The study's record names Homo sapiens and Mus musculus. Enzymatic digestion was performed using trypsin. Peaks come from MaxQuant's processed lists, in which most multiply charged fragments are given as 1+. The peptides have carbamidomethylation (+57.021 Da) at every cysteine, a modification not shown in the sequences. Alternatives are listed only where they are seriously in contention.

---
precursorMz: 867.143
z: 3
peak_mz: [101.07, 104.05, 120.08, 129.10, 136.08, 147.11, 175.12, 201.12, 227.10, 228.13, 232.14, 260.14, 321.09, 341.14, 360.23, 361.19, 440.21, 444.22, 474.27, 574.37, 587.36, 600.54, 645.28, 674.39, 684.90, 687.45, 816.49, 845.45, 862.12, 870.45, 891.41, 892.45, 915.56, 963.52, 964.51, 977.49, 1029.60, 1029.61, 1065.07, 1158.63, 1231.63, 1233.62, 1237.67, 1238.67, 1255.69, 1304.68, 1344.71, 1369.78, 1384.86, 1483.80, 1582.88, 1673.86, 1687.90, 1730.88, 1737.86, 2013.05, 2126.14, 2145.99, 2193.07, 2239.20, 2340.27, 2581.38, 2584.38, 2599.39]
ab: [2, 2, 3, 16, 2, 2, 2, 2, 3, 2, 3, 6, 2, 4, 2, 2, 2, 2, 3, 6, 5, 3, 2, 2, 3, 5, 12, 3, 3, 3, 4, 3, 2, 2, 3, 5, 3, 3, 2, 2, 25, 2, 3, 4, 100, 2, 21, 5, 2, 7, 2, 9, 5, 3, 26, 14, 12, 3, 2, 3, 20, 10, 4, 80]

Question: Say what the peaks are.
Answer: 175.12 (y1 +R); 232.14 (y2 +G); 360.23 (y3 +K); 574.37 (y5 +TL); 687.45 (y6 +I); 816.49 (y7 +E); 915.56 (y8 +V); 1029.61 (y9 +N); 1158.63 (y10 +E); 1255.69 (y11 +P); 684.90 (y12++ +I); 1483.80 (y13 +D); 1582.88 (y14 +V); 963.52 (y17++ +NQT); 2013.05 (y18 +S); 2126.14 (y19 +L); 2239.20 (y20 +I); 2340.27 (y21 +T); 260.14 (b2 +MK); 361.19 (b3 +T); 474.27 (b4 +I); 587.36 (b5 +L); 674.39 (b6 +S); 1231.63 (b11); 1344.71 (b12 +I); 892.45 (b16++); 1237.67 (y11-H2O); 1238.67 (y11-NH3); 2599.39 (parent); 201.12 (int(LS)); 227.10 (int(PE)); 341.14 (int(PEN)); 440.21 (int(PENV)); 101.07 (imm(Q)); 104.05 (imm(M))

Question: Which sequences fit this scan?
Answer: MKTILSNQTVDIPENVEITLKGR
Estimated confidence: firm

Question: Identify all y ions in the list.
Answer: y1, y2, y3, y5, y6, y7, y8, y9, y10, y11, y12, y13, y14, y17, y18, y19, y20 and y21.

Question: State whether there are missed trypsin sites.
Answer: Yes, 2: after K2 and K21.

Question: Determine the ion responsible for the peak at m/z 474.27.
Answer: Ion b4 is the peak at m/z 474.27: the first 4 residues (MKTI), charge 1+.